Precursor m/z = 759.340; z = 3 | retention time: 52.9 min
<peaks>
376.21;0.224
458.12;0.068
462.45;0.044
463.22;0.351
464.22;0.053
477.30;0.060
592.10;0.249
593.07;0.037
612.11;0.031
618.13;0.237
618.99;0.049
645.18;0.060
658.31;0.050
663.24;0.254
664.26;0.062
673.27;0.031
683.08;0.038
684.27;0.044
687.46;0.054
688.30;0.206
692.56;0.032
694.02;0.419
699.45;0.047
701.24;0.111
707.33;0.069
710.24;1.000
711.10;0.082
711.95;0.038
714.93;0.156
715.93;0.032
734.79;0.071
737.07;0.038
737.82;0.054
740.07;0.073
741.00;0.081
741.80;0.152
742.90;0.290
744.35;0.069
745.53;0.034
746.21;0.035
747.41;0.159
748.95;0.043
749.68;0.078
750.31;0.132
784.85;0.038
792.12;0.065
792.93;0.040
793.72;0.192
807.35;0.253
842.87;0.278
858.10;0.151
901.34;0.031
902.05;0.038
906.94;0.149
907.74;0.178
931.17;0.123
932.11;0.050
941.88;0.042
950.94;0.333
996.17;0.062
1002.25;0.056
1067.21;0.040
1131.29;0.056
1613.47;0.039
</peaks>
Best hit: [TMT6plex]-DLC[Carbamidomethyl]PSEAES[Phospho]DAEAESK[TMT6plex]
Match confidence: 0.99
PTMs: a TMT 6/10/11-plex tag on the N-terminus, carbamidomethylation on C3, phosphorylation on S9 and a TMT 6/10/11-plex tag on K16
Formula: C84[13C]8H149N20[15N]2O40PS
Matched intensity: 57%
Bond coverage: 12 of 15
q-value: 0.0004
Taxon: Mus musculus
Residues whose order the peaks leave open: D1-L2, P4-S5, S9-D10
Interpreted peaks: 376.21 (y1); 458.12 (b2); 463.22 (y2); 464.22 (y2 13C); 592.10 (y3); 593.07 (y3 13C); 618.13 (b3); 618.99 (b3 13C); 645.18 (y4-18); 658.31 (b10-98^2+); 663.24 (y4); 664.26 (y4 13C); 673.27 (y10^2+); 694.02 (b11-98^2+); 707.33 (b10^2+); 737.82 (y11^2+); 742.90 (b11^2+); 792.12 (y5); 792.93 (y5 13C); 793.72 (b13-98^2+); 807.35 (b12^2+); 842.87 (b13^2+); 858.10 (b14-98^2+); 907.74 (b14^2+); 931.17 (b6); 932.11 (b6 13C); 941.88 (b15-18^2+); 950.94 (b15^2+); 1002.25 (b7); 1131.29 (b8); 1613.47 (b12)

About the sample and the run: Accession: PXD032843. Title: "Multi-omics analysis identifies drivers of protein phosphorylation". The material is from Mus musculus. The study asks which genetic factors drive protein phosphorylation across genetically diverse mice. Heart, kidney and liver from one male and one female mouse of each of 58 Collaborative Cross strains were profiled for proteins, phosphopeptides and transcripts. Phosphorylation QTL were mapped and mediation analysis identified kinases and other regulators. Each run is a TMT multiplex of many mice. Proteins were digested with trypsin. Fragmentation mode: CID. Fragment masses are of low resolution, good to about 0.5 m/z.